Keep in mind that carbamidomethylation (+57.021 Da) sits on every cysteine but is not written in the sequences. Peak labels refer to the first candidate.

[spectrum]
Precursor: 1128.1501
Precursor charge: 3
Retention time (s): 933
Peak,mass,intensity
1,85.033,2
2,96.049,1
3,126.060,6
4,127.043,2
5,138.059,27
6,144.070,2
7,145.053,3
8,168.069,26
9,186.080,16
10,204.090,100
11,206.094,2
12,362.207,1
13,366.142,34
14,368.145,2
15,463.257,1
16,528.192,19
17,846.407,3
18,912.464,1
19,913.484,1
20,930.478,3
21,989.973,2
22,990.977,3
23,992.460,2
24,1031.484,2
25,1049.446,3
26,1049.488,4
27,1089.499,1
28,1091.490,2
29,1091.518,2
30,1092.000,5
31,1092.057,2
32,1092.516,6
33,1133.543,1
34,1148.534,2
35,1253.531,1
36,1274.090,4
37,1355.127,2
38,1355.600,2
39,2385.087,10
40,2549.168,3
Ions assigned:
362.207: y3 +SQK
463.257: y4 +T
846.407: y8
930.478: b9
912.464: b9-H2O
204.090: ox HexNAc
366.142: ox HexHexNAc
528.192: ox Hex2HexNAc
989.973: Y1++
1091.518: Y2++
Putative peptide: VVINCTGSVGPNDTSQK with an N-glycan of about 1607 Da, composition not settled (highly likely, 90%)

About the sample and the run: Taxon: Schistosoma haematobium. Conditions of this sample: run type: fraction series; strain: Egyptian strain; extract: OFFGEL fraction, trypsin digest; fraction: 11. Cleavage enzyme: trypsin. Instrument = TripleTOF 5600.